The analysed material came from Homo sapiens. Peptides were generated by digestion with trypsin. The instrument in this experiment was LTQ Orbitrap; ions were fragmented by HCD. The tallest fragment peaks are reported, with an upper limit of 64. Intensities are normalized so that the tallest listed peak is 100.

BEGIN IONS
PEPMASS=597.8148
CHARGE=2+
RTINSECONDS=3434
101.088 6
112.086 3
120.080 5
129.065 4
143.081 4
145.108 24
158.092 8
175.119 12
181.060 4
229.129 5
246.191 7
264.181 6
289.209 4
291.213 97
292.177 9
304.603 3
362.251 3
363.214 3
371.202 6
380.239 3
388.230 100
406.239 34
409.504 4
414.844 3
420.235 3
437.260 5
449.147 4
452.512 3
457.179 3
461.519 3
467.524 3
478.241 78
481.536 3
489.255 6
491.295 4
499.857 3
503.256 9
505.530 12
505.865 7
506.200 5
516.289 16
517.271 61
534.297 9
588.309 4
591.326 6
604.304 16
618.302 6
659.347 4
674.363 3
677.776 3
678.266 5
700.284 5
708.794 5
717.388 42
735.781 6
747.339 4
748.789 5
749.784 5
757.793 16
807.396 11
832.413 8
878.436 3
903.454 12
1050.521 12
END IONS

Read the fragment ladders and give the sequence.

In neutral form, the 2+ precursor at m/z 597.8148 has a mass of 1193.615 Da.

Take water plus a proton (19.018) as the start and read the y series from the C-terminus:
y1 175.119: +156.101 = R
y ion 388.230: +213.111 = maybe G + R, or N + V; order not shown
y ion 503.256: +115.026 = D
y ion 604.304: +101.048 = T
y ion 717.388: +113.084 = L/I
y ion 832.413: +115.025 = D
y ion 903.454: +71.041 = A
Gap from the last y ion to MH+: 291.17 = F with the terminal +144.10

b series, reading in from the N-terminus, initial value a proton (1.007):
b1 292.177: +291.170 = F with the terminal +144.10
b2 363.214: +71.037 = A
b3 478.241: +115.027 = D
b4 591.326: +113.085 = L/I
b6 807.396: +216.070 = maybe D + T, or E + S; order not shown
b7 878.436: +71.040 = A
Step from the last b ion to MH+ less water: 298.18 = residues left unassigned

Joining the ladders at b 878.436 and y 175.119: 142.07 = tentatively A + A

Result: (+144.10)-FADLTDA<gap 142.07>R, incomplete where a mass is shown. Any L could be I.

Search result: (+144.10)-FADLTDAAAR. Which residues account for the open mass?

The gap of 142.07 is AA, calculated 142.074.
The peptide's calculated mass is 1193.616 Da.

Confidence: 99%
Peak annotations: 112.086: immonium R-NH3, 120.080: immonium F, 143.081: int. AA, 145.108: whole tag, 158.092: y1-NH3, 175.119: y1, 229.129: y2-NH3, 264.181: a1, 292.177: b1, 363.214: b2, 371.202: y4-NH3, 388.230: y4, 478.241: b3, 503.256: y5, 591.326: b4, 604.304: y6, 674.363: b5-H2O, 717.388: y7, 807.396: b6, 832.413: y8, 878.436: b7, 903.454: y9